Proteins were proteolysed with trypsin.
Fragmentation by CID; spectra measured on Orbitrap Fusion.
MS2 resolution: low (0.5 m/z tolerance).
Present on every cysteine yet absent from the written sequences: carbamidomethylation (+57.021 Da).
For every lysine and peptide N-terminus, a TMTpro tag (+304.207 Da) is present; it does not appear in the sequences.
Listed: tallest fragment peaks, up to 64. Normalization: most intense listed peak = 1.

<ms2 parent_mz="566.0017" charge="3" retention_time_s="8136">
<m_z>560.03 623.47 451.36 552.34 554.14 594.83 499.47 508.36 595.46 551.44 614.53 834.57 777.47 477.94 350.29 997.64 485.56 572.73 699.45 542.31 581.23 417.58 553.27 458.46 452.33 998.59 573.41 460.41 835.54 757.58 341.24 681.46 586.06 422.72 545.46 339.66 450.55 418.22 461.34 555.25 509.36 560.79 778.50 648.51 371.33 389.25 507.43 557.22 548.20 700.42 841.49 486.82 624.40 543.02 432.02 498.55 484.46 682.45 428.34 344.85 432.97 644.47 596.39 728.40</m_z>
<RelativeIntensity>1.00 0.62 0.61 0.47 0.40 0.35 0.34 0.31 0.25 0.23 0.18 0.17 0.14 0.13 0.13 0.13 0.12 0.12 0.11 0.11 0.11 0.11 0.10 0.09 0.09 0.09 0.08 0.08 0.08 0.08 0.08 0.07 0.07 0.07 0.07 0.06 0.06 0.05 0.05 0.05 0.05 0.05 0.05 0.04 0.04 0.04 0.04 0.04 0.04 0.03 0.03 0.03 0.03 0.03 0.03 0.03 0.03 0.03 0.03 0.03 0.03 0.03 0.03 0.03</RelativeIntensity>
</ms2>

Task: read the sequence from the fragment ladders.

Precursor m/z 566.0017, charge 3+, neutral mass 1694.983 Da.

y series, C-terminal residue first, counted from water plus a proton (19.018):
y1 451.36: +432.34 = K(+304.21)
y2 552.34: +100.98 = T
y3 699.45: +147.11 = F
From the last y ion to the whole peptide (MH+): 996.54 = a gap, left open

b series, reading in from the N-terminus, initial value a proton (1.007):
b1 418.22: +417.21 = L/I with the terminal +304.21
b ion 777.47: +359.25 = a gap, left open
b ion 834.57: +57.10 = G
b ion 997.64: +163.07 = Y
MH+ minus water minus the last b ion: 680.34 = a gap, left open

These singly charged ions give only part of the sequence: L[gap 359.25]GYFTK. L is written for L/I.

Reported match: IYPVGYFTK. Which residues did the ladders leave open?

YPV accounts for the 359.25 gap (calc. 359.185).
Whole peptide: calculated 1694.989 Da, measured 1694.983.

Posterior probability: 99%
Explained peaks: 451.36: y1, 552.34: y2, 699.45: y3, 350.29: y3^2+, 460.41: y5^2+, 418.22: b1, 777.47: b4, 389.25: b4^2+, 834.57: b5, 997.64: b6, 499.47: b6^2+, 572.73: b7^2+, 623.47: b8^2+, 681.46: y3-H2O, 614.53: b8-H2O^2+, 560.03: p-H2O^3+, 452.33: y1 isotope, 553.27: y2 isotope, 700.42: y3 isotope, 778.50: b4 isotope, 835.54: b5 isotope, 998.59: b6 isotope